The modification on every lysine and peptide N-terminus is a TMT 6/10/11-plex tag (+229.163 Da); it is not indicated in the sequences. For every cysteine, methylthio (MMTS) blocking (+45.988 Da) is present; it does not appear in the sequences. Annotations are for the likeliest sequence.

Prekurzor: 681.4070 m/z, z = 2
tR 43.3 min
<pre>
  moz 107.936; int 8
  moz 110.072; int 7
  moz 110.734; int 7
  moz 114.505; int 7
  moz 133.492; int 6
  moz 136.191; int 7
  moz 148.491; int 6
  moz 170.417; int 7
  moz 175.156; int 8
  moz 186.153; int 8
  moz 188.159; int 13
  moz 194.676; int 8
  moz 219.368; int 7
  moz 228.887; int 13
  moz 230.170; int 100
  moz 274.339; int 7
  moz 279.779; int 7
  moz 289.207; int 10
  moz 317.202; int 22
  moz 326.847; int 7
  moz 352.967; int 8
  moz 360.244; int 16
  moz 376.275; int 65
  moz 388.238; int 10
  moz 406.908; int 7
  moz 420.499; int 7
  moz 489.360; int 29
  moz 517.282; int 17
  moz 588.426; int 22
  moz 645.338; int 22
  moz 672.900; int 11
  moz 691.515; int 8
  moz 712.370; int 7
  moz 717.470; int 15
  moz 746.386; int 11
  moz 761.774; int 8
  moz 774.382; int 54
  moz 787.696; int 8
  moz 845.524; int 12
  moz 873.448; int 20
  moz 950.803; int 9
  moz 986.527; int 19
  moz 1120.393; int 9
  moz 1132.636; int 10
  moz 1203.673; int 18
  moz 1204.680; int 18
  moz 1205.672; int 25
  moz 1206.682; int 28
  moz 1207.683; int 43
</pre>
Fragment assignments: y1 +K (376.275); y2 +L (489.360); y3 +V (588.426); y4 +E (717.470); y5 +Q (845.524); b1 +S (317.202); b2 +A (388.238); b3 +E (517.282); b4 +Q (645.338); b5 +E (774.382); b6 +V (873.448); b7 +L (986.527); a1 (289.207); a2 (360.244); a5 (746.386); whole tag (230.170)
Match: SAEQEVLK
Posterior probability: 0.99
PTMs: only the fixed ones
Calculated mass: 1360.7968 Da
Error: +2.0 ppm
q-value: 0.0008
Observed mass: 1360.799 Da

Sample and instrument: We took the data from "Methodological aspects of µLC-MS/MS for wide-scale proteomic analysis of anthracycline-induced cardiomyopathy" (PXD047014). This one is from Oryctolagus cuniculus. Sample details: strain: New Zealand White; material: left ventricular myocardium; tmt channels: daunorubicin-treated and saline control, 3 animals each. Digestion of the proteins employed trypsin. Acquisition: HCD on Q Exactive.